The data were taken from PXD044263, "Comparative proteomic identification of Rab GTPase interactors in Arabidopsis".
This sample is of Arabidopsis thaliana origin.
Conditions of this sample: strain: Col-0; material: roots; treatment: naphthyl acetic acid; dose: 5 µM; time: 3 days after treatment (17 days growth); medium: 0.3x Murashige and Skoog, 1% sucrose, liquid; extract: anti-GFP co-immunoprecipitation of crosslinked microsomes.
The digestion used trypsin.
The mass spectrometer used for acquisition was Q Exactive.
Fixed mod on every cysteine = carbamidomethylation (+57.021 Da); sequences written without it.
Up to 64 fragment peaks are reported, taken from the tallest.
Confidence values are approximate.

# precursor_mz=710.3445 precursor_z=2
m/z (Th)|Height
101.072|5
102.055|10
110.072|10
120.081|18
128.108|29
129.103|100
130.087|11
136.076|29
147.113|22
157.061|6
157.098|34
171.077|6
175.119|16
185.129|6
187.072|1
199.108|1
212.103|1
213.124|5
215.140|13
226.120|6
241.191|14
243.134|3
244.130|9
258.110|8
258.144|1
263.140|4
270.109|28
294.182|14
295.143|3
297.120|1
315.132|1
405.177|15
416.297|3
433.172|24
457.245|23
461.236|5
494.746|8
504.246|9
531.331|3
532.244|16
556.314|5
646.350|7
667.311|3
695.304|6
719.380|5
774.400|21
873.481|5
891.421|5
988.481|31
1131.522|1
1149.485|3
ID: GVSSTPGDYVYFK
Assignment confidence: confident
Other possibilities: none
Modified residues: none
Elemental formula: C66H94N14O21
Precursor mass error: +1.9 ppm
Bond coverage: 9 of 12
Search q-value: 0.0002
Residues whose order the peaks leave open: G1-V2, S4-T5, G7-D8
Fragment assignments: 120.081 is imm. F; 129.103 is a2; 130.087 is y1-17; 136.076 is imm. Y; 147.113 is y1; 157.098 is b2; 199.108 is TP internal; 226.120 is b3-18; 244.130 is b3; 263.140 is YV internal; 270.109 is PGD internal; 294.182 is y2; 433.172 is PGDY internal; 457.245 is y3; 494.746 is y8(2+); 532.244 is PGDYV internal; 556.314 is y4; 695.304 is PGDYVY internal; 719.380 is y5; 891.421 is y7; 988.481 is y8